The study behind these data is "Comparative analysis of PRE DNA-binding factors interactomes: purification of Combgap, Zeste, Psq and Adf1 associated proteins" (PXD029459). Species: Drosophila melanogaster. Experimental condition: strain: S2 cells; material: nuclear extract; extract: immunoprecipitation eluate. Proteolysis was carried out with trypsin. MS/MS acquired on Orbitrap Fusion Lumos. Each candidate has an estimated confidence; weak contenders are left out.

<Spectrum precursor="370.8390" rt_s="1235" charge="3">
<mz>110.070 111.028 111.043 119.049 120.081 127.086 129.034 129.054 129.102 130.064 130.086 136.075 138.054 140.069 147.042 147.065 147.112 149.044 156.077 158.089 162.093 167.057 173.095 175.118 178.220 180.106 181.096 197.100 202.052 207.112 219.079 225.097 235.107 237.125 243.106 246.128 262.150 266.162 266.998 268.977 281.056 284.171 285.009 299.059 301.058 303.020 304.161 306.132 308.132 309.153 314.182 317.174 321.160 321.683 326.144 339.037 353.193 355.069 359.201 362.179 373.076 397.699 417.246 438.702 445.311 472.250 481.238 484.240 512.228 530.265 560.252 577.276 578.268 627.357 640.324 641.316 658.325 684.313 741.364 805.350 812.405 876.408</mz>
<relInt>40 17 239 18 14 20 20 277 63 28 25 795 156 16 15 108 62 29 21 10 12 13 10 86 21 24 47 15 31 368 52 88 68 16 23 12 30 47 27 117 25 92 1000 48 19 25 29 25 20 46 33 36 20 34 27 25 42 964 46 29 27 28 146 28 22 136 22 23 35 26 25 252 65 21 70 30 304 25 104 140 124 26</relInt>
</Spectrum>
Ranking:
1) AYAM(+15.99)WTSHK	0.95
PTMs: oxidation on M4
Error: -1.1 ppm
Bonds covered: 5 of 8
Assigned peaks: 110.070 = immonium H | 129.102 = y1-H2O | 130.086 = y1-NH3 | 136.075 = immonium Y | 147.112 = y1 | 207.112 = a2 | 235.107 = b2 | 266.162 = y2-H2O | 284.171 = y2 | 308.132 = int TSH-H2O | 321.160 = y5-NH3(2+) | 326.144 = int TSH | 353.193 = y3-H2O | 438.702 = y7(2+) | 472.250 = y4 | 640.324 = y5-H2O | 658.325 = y5 | 741.364 = y6-CH4SO | 812.405 = y7-CH4SO | 876.408 = y7